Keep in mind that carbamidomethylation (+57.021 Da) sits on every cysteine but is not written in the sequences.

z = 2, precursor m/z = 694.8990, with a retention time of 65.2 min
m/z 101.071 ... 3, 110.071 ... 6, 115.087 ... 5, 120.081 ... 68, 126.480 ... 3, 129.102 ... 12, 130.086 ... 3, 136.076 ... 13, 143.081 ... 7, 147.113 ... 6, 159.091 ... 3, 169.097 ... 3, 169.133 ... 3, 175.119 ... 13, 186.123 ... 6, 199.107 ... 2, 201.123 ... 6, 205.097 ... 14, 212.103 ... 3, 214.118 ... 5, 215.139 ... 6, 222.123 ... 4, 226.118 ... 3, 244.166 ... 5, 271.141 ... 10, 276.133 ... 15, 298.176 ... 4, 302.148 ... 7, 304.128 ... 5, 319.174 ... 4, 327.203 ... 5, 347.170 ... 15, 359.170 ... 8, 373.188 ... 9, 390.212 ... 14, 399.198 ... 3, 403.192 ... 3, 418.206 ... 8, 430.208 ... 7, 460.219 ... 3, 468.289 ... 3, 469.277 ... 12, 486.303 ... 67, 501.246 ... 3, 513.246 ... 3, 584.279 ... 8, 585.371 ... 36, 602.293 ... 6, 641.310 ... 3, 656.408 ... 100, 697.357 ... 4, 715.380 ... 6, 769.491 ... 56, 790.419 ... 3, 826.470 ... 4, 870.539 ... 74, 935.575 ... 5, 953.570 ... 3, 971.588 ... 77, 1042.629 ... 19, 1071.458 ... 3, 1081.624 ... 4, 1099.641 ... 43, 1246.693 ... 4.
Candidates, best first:
1) AAFGATTIAVPTLR: 0.99
Elemental formula: C63H105N17O18 | Monoisotopic mass: 1387.7823 Da | Share of listed intensity explained: 79% | Observed mass: 1387.783 Da | Order taken from the database: P11-L13
Annotated peaks: 115.09 a2+, 120.08 F immonium, 143.08 b2+, 175.12 y1+, 199.11 int. PT, 205.10 int. FG, 215.14 int. TI, 276.13 int. AFG, 298.18 int. VPT, 319.17 a4+, 347.17 b4+, 390.21 a5+, 418.21 b5+, 468.29 y4-H2O+, 469.28 y4-NH3+, 486.30 y4+, 501.25 b6-H2O+, 585.37 y5+, 602.29 b7-H2O+, 656.41 y6+, 715.38 b8-H2O+, 769.49 y7+, 870.54 y8+, 953.57 y9-H2O+, 971.59 y9+, 1042.63 y10+, 1081.62 y11-H2O+, 1099.64 y11+

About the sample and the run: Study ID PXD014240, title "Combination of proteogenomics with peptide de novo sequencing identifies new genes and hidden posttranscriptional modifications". Taxon: Sordaria macrospora. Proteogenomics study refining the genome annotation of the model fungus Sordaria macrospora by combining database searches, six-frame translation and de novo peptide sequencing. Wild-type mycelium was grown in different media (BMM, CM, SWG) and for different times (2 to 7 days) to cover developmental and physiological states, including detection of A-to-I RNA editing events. The sample: strain: R19027 (wild type); genotype: wild type; genome: PRJNA391581; material: mycelium; time: 7 days; medium: BMM liquid medium; method: trypsin digestion, pH 8. The proteins underwent trypsin digestion.